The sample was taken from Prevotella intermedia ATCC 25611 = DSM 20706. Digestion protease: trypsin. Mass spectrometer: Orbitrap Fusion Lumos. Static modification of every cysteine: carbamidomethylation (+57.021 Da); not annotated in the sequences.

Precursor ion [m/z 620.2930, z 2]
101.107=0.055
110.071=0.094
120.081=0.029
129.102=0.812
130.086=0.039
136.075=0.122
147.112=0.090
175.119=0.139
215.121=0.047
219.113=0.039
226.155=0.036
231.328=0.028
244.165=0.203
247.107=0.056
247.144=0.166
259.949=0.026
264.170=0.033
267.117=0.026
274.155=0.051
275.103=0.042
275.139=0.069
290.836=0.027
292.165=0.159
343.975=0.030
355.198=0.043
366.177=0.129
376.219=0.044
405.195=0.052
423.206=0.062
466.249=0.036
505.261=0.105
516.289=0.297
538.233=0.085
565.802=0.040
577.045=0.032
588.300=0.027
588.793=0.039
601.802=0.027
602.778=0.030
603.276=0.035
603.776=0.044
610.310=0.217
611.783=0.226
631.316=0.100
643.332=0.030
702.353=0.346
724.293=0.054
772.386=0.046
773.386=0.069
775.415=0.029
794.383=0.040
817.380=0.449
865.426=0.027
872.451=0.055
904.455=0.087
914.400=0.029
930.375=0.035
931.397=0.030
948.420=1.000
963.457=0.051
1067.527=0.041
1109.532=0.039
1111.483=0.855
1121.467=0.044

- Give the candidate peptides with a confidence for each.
  KYMDADQNVR
Confidence: firm, 99%
Other contenders: -

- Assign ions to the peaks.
  a1 101.107, Y immonium 136.075, y1 175.119, a2 264.170, b2-H2O 274.155, b2-NH3 275.139, b2 292.165, b3-H2O 405.195, b3 423.206, y4 516.289, b4 538.233, prec-NH3++ 611.783, y5 631.316, y6 702.353, b6 724.293, y7 817.380, y8-NH3 931.397, y8 948.420, y9 1111.483

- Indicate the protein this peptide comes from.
  Dipeptidyl-peptidase (CTM59_08010, A0A2M8TJI1), residues 306 to 315; number of other genes with the same peptide: 10.

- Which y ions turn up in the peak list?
  y1, y4, y5, y6, y7, y8 and y9.

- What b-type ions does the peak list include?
  b2, b3, b4 and b6.

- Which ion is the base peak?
  Peak at m/z 948.420, assigned y8: the last 8 residues (MDADQNVR), charge 1+.